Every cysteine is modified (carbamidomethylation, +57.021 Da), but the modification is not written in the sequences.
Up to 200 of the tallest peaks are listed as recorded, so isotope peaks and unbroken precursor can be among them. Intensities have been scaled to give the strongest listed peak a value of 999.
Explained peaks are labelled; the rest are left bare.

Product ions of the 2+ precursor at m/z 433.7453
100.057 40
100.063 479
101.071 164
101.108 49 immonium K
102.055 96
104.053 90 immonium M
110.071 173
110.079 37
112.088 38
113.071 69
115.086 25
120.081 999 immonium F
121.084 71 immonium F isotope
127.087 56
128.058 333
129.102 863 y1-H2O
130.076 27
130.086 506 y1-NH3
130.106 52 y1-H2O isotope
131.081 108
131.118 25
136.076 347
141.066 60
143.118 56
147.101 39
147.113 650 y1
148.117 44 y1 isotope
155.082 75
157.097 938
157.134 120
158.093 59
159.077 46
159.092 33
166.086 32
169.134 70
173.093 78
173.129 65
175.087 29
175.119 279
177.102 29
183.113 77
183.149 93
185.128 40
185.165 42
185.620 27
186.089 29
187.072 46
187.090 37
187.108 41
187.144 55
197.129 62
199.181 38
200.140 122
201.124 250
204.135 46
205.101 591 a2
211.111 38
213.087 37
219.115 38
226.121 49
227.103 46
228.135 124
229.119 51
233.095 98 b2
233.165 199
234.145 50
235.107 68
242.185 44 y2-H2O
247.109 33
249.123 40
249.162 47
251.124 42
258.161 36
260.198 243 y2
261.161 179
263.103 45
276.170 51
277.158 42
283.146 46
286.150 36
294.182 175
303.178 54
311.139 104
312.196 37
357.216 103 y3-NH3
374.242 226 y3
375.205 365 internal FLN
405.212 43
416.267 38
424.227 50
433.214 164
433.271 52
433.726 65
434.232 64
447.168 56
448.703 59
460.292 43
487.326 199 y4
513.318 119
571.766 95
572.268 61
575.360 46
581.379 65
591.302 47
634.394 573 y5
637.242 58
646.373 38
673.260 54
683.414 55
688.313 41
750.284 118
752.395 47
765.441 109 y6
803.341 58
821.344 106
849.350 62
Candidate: TMFLNLK
Assignment confidence: confident, 99%
Modified residues: none
Formula: C40H67N9O10S
Mass error: +3.3 ppm
Matched intensity: 41%
Backbone bonds with an ion: 6 of 6
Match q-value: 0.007
Precursor neutral mass: 865.476 Da

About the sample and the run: Digest: trypsin. Mass spectrometer used: Orbitrap Fusion Lumos.